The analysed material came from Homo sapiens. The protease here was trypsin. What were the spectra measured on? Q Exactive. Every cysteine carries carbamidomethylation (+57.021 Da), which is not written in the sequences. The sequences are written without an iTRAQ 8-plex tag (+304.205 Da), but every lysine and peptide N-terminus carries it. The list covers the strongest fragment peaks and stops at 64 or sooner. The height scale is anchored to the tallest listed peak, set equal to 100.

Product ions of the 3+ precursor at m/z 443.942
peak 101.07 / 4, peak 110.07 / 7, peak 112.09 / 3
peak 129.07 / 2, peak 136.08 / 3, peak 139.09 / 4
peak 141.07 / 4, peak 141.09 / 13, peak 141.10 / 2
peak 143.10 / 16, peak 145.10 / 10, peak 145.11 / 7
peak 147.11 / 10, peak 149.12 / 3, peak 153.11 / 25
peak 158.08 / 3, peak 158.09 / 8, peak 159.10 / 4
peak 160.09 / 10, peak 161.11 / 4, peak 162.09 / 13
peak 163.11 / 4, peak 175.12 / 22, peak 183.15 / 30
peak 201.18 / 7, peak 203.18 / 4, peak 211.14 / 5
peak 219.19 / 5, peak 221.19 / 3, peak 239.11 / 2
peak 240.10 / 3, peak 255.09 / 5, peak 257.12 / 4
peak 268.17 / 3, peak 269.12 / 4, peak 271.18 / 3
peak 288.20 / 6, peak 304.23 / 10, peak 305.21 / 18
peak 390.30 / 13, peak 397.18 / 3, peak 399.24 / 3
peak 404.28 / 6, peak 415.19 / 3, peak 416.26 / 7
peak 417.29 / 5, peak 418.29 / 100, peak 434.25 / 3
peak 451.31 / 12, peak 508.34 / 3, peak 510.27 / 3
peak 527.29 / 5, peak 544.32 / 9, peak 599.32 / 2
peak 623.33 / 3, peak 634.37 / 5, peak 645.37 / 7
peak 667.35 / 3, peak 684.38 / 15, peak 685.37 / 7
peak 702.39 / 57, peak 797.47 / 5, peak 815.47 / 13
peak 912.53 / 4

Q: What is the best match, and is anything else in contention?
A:
#1 LPIGTQQIR (0.99)

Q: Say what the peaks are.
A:
  418.29 b1
  702.39 y6
  183.15 internal PI-CO
  175.12 y1
  684.38 y6-H2O
  815.47 y7
  390.30 a1
  544.32 y4
  158.09 y1-NH3
  645.37 y5
  416.26 y3
  288.20 y2
  211.14 internal PI
  527.29 y4-NH3
  797.47 y7-H2O
  912.53 y8
  101.07 Imm-Q
  257.12 internal QQ
  271.18 y2-NH3
  399.24 y3-NH3
  268.17 internal PIG
  415.19 internal GTQQ
  112.09 Imm-R-NH3

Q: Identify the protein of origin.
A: Collagen alpha-3(VI) chain (COL6A3, P12111), residues 272 to 280.